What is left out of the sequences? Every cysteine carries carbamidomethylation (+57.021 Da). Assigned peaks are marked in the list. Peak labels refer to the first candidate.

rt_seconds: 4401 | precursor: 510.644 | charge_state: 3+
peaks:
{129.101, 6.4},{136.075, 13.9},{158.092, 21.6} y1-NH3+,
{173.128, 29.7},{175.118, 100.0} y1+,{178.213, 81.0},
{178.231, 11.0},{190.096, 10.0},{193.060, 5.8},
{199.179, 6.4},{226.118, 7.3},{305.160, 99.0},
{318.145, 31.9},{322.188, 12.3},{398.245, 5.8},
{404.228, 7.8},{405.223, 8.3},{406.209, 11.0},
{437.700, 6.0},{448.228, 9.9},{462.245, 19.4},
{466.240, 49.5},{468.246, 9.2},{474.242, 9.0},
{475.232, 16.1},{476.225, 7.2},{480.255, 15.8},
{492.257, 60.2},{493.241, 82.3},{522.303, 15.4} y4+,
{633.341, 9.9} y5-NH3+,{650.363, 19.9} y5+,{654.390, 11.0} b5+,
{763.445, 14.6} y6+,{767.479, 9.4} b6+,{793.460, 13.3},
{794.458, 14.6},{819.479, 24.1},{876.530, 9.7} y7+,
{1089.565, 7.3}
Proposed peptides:
  LK[GG]NAIIIQSFIR [90%]
Elemental formula: C70H120N20O18 | Explained intensity: 23% | Cleavages seen: 5 of 11 | Protein match: Ubiquitin-protein ligase E3C (UBE3C, Q15386) | Measured neutral mass: 1528.910 Da | Residues the ladder does not order: L1-I5, S9-I11

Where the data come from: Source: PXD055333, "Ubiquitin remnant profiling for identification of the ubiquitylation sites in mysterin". organism=Homo sapiens. Sample conditions: strain: HEK293T; material: cells; genotype: mysterin RZ finger mutant (H4509A) overexpression; extract: K-ε-GG ubiquitin remnant peptide enrichment. Digestion enzyme: trypsin. Fragmentation: HCD; instrument: Orbitrap Fusion Lumos.